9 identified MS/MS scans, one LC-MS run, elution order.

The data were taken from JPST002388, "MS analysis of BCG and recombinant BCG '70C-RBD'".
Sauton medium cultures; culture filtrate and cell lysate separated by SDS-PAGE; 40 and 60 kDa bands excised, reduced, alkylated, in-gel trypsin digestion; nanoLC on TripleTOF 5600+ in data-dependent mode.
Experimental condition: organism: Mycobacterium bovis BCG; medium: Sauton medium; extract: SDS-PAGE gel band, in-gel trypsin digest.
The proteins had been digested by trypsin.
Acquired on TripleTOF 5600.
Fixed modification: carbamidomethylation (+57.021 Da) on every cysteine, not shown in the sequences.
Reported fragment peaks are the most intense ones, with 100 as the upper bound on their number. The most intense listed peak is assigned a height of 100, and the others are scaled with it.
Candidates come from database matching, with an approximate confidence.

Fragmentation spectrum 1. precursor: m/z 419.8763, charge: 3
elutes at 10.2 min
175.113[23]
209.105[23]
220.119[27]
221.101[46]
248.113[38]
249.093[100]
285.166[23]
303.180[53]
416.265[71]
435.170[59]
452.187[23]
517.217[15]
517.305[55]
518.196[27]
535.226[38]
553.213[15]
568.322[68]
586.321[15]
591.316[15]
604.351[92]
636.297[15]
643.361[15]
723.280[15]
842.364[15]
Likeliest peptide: QHADTTSTIQR
Posterior probability: 0.99
Alternative assignments: none
Explained peaks:
int HA: 209.105
b2-H2O: 248.113
y2-H2O: 285.166
y2: 303.180
y3: 416.265
b4-NH3: 435.170
b4: 452.187
y4: 517.305
b5-H2O: 535.226
y5-H2O: 586.321
y5: 604.351
b8: 842.364

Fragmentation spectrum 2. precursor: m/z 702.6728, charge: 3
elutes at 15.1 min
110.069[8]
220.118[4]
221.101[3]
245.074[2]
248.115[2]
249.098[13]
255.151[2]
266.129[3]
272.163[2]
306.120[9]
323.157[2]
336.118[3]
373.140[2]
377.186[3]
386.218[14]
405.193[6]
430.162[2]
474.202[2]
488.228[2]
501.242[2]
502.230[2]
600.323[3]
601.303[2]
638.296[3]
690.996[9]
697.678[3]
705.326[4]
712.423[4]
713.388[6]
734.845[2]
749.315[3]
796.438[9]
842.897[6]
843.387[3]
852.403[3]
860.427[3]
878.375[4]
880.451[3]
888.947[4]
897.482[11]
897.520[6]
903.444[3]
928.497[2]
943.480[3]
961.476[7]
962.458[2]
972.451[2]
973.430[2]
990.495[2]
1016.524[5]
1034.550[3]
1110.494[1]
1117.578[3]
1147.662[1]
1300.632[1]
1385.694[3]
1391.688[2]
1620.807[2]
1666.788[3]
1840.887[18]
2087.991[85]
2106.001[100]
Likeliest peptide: QHGVTDEQLHTM(ox)LVDNPR
Posterior probability: 0.90
Alternative assignments: none
Explained peaks:
imm. H: 110.069
b2-H2O: 248.115
b2-NH3: 249.098
b2: 266.129
b3-NH3: 306.120
y3: 386.218
b4-NH3: 405.193
y4: 501.242
b6: 638.296
y6: 713.388
b7-H2O: 749.315
y14^2: 842.897
y7-NH3: 843.387
b15-NH3^2: 852.403
y7: 860.427
b8-NH3: 878.375
y8-CH4SO: 897.482
y8-H2O: 943.480
y8: 961.476
y14-CH4SO: 1620.807
y14-H2O: 1666.788
y16: 1840.887
p: 2106.001

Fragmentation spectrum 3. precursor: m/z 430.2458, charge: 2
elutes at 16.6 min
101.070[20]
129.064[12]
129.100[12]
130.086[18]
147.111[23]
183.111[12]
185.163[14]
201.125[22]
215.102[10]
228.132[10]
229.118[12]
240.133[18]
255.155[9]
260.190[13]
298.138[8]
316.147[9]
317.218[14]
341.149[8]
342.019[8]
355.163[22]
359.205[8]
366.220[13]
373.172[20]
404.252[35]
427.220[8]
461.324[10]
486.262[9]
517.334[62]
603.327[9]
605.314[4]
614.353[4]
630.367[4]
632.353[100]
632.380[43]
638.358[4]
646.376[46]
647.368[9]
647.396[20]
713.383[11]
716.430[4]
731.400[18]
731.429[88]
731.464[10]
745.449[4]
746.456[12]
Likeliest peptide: QVVEGLSK
Posterior probability: 0.85
Alternative assignments: none
Explained peaks:
a1: 101.070
y1-H2O: 129.100
y1-NH3: 130.086
y1: 147.111
b2: 228.132
y7^2: 366.220
y4: 404.252
y6-H2O: 614.353
y6: 632.353
b7: 713.383
y7: 731.429

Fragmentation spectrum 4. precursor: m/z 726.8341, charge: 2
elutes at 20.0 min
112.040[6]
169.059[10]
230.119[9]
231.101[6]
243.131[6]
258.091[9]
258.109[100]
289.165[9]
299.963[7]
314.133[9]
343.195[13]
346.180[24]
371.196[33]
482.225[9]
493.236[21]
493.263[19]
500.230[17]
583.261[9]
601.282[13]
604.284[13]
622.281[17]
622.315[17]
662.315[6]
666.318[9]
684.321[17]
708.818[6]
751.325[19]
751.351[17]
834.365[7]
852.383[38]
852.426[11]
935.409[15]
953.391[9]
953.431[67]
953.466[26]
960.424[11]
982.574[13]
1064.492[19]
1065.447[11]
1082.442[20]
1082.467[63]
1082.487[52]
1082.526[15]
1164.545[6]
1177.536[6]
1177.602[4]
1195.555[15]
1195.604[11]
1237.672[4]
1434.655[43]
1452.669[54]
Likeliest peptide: (ac)-SGALETTEEFGNR
Posterior probability: 0.99
Alternative assignments: none
Explained peaks:
b2-H2O: 169.059
int LE: 243.131
b3: 258.109
y2: 289.165
a4: 343.195
y3: 346.180
b4: 371.196
b5-H2O: 482.225
b5: 500.230
b6-H2O: 583.261
b6: 601.282
y5-H2O: 604.284
y12^2: 662.315
b7-H2O: 684.321
y6: 751.325
y7-H2O: 834.365
y7: 852.383
y8-H2O: 935.409
y8: 953.431
b9: 960.424
y9-NH3: 1065.447
y9: 1082.467
y10-H2O: 1177.536
y10: 1195.555

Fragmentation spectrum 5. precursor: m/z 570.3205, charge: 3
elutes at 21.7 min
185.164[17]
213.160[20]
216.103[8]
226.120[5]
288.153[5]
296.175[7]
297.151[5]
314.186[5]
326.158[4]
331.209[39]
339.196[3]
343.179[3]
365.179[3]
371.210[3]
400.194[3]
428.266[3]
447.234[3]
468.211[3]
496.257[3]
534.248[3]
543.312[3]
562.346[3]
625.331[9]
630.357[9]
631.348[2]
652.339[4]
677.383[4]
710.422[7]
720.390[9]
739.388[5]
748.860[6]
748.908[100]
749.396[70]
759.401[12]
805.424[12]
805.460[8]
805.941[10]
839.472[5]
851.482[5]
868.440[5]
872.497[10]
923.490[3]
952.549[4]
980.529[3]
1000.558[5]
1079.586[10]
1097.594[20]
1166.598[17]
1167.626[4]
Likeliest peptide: VLGWRPQIELADGVR
Posterior probability: 0.99
Alternative assignments: none
Explained peaks:
a2: 185.164
b2: 213.160
int PQ: 226.120
y3-NH3: 314.186
y3: 331.209
y6: 630.357
y12^2: 720.390
y13^2: 748.908
y7: 759.401
y14^2: 805.460
y8: 872.497
y9: 1000.558
b9: 1079.586
y10: 1097.594

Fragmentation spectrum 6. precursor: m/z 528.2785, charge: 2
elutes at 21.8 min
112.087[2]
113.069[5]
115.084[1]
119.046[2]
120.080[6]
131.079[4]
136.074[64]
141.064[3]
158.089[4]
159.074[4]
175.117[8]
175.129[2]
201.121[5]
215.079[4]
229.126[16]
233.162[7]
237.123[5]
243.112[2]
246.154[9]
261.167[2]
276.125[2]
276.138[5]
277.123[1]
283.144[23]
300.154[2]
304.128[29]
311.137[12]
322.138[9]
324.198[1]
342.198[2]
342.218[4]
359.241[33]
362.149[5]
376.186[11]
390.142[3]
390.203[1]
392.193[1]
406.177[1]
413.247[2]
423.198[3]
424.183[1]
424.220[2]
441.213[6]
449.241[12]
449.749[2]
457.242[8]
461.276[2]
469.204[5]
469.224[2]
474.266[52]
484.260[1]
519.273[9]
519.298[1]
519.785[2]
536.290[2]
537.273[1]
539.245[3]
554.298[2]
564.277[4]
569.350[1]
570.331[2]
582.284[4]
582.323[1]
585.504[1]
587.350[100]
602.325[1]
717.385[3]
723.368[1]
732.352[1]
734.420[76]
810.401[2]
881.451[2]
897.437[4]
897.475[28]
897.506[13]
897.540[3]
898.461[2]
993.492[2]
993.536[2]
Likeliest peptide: GTYFIDLAR
Posterior probability: 0.99
Alternative assignments: none
Explained peaks:
imm. R-NH3: 112.087
imm. F: 120.080
a2: 131.079
imm. Y: 136.074
b2-H2O: 141.064
y1-NH3: 158.089
b2: 159.074
y1: 175.117
y2-NH3: 229.126
y2: 246.154
int YF-CO: 283.144
int DLA: 300.154
b3-H2O: 304.128
int YF: 311.137
b3: 322.138
int IDL: 342.198
y3-NH3: 342.218
y3: 359.241
int FID: 376.186
int YFI: 424.220
a4: 441.213
y7^2: 449.241
y4-NH3: 457.242
b4: 469.204
y4: 474.266
p-H2O^2: 519.273
int YFID: 539.245
a5: 554.298
b5-H2O: 564.277
y5-H2O: 569.350
y5-NH3: 570.331
b5: 582.284
y5: 587.350
y6-NH3: 717.385
y6: 734.420
b7: 810.401
b8: 881.451
y7: 897.475

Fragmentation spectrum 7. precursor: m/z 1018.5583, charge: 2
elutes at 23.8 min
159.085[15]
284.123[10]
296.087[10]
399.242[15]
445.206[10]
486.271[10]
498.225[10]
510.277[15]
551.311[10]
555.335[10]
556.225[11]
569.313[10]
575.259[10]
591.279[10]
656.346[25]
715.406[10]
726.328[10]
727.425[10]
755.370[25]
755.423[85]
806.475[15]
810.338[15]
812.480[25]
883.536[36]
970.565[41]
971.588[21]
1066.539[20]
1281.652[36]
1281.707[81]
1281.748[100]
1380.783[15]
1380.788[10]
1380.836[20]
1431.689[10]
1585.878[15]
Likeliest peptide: LVWQEVPDVSAGPGEVLIK
Posterior probability: 0.90
Alternative assignments: none
Explained peaks:
b3: 399.242
b4-NH3: 510.277
b5: 656.346
b6: 755.423
y8: 812.480
y9: 883.536
y10: 970.565
b9: 1066.539
b12: 1281.652
y13: 1281.707
y14: 1380.783

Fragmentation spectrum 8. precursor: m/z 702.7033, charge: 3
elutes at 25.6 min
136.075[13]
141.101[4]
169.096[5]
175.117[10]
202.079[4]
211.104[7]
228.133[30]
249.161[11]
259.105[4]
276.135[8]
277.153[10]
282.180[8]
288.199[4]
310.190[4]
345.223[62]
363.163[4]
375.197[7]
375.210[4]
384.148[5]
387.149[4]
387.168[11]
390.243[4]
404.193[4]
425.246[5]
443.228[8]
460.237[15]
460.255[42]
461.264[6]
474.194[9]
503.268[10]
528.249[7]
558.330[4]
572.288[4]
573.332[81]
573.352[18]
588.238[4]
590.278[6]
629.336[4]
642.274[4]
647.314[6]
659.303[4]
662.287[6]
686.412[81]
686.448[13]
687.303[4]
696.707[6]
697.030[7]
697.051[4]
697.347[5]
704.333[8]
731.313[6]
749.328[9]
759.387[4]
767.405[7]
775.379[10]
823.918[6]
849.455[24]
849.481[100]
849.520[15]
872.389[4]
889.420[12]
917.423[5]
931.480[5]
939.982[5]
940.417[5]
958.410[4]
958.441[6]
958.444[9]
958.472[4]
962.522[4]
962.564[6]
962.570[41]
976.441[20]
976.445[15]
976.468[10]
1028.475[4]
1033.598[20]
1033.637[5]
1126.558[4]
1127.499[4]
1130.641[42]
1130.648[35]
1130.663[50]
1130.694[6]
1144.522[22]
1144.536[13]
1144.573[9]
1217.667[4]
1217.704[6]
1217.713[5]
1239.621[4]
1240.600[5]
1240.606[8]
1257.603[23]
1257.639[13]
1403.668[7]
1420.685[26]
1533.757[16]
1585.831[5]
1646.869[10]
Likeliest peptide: VQFQSGGANSPALYLLDGLR
Posterior probability: 0.99
Alternative assignments: none
Explained peaks:
imm. Y: 136.075
int PA-CO: 141.101
int PA: 169.096
y1: 175.117
b2-NH3: 211.104
b2: 228.133
int LY-CO: 249.161
int QF: 276.135
int LY: 277.153
int PAL: 282.180
y2: 288.199
y3: 345.223
int FQS: 363.163
b3: 375.197
int QFQ: 404.193
y7^2: 425.246
y4-NH3: 443.228
y4: 460.255
b4: 503.268
int PALYL: 558.330
b5-H2O: 572.288
y5: 573.332
b6: 647.314
y6: 686.412
b7-NH3: 687.303
p-H2O^3: 696.707
p-NH3^3: 697.030
b7: 704.333
b8: 775.379
y7: 849.481
b9-NH3: 872.389
b9: 889.420
y18-NH3^2: 931.480
y18^2: 939.982
b10-H2O: 958.441
y8: 962.564
b10: 976.445
y9: 1033.598
b12-NH3: 1127.499
y10: 1130.663
b12: 1144.536
y11: 1217.704
b13-H2O: 1239.621
b13-NH3: 1240.600
b13: 1257.639
b14-NH3: 1403.668
b14: 1420.685
b15: 1533.757
y16-H2O: 1585.831
b16: 1646.869

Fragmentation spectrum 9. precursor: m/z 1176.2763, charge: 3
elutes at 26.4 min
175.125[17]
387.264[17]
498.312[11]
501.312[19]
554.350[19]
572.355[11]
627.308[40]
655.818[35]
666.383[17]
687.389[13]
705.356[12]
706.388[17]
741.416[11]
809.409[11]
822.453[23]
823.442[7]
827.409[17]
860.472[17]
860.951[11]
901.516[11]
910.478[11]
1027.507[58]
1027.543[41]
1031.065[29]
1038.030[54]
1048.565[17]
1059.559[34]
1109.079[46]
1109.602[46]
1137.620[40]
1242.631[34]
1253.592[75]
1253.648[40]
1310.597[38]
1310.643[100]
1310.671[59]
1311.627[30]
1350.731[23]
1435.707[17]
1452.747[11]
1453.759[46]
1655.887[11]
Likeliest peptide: VLNNPTTSPFGNPIPGLVELGVGPEPGADDANLVR
Posterior probability: 0.90
Alternative assignments: none
Explained peaks:
y3: 387.264
y4: 501.312
y5: 572.355
y12^2: 627.308
y13^2: 655.818
y6: 687.389
y14^2: 705.356
b8-H2O: 809.409
b8: 827.409
y10: 1027.507
y21^2: 1038.030
b12: 1242.631
y12: 1253.592
y13: 1310.643
b14-NH3: 1435.707
b14: 1452.747